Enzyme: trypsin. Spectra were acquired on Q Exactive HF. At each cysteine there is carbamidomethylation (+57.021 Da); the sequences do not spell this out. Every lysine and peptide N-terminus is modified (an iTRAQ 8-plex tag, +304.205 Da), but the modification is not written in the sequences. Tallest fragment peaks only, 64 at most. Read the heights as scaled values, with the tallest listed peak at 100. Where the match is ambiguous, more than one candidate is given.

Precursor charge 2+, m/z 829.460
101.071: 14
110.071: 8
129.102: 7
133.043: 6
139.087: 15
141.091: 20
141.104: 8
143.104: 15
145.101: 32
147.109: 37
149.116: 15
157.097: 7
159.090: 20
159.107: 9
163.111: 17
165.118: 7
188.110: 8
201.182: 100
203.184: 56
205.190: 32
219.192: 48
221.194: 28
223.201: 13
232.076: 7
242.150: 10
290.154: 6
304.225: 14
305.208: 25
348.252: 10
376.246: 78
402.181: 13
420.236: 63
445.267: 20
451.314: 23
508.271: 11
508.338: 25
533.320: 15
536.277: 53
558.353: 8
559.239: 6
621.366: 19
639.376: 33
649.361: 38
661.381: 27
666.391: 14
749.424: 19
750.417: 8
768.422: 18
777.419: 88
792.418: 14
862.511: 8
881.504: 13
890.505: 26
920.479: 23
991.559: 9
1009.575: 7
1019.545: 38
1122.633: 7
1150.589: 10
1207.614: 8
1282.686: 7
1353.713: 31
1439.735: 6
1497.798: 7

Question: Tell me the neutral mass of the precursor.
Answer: A neutral mass of 1656.905 Da follows from (m/z − 1.00728) × 2.

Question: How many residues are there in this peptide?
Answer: The peptide is 9 residues long.

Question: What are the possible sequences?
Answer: ACLQIEMGK
Est. probability: 99%
Close rivals: none

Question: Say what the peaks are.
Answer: 101.071 [Imm-Q]; 133.043 [Imm-C(cam)]; 348.252 [a1]; 376.246 [b1]; 402.181 [internal-CLQ]; 451.314 [y1]; 508.338 [y2]; 536.277 [b2]; 621.366 [a3]; 639.376 [y3]; 649.361 [b3]; 749.424 [a4]; 750.417 [y4-H2O]; 768.422 [y4]; 777.419 [b4]; 862.511 [a5]; 881.504 [y5]; 890.505 [b5]; 991.559 [y6-H2O]; 1009.575 [y6]; 1019.545 [b6]; 1122.633 [y7]; 1150.589 [b7]; 1207.614 [b8]; 1282.686 [y8]

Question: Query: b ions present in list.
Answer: b1, b2, b3, b4, b5, b6, b7 and b8.